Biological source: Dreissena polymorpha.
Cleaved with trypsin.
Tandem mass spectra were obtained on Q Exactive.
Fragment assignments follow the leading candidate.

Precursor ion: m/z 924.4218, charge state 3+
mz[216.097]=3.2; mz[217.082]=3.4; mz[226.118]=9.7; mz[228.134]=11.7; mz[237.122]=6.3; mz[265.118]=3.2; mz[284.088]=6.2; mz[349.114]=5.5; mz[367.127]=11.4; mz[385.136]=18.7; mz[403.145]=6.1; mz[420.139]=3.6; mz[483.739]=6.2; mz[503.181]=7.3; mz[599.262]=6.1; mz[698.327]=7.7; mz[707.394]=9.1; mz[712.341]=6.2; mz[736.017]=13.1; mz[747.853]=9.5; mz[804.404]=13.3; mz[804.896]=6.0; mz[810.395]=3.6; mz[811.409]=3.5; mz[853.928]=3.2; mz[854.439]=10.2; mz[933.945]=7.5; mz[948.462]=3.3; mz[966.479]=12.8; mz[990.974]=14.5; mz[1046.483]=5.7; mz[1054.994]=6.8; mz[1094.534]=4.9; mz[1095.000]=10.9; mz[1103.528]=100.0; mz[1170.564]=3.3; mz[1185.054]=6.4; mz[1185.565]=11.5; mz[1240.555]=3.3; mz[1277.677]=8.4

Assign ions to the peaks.
mz,ion
217.082,int(DT)
226.118,int(PQ)
228.134,int(VQ)
237.122,int(TY-CO)
265.118,int(TY)
284.088,b3-H2O
385.136,b4-H2O
403.145,b4
483.739,y8++
599.262,int(PQNC(cam)V)
698.327,y11++
707.394,y5
712.341,int(PQNC(cam)VI)
747.853,y12++
804.404,y13++
853.928,y14++
933.945,y15++
948.462,y8-H2O
966.479,y8
990.974,y16++
1046.483,y17-NH3++
1054.994,y17++
1094.534,y18-H2O++
1095.000,y18-NH3++
1103.528,y18++
1185.054,y19++
1185.565,y19++ isotope

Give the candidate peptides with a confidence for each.
EGDTYPQNC(cam)VIVQWDSGDRNVYR (prob. 0.99)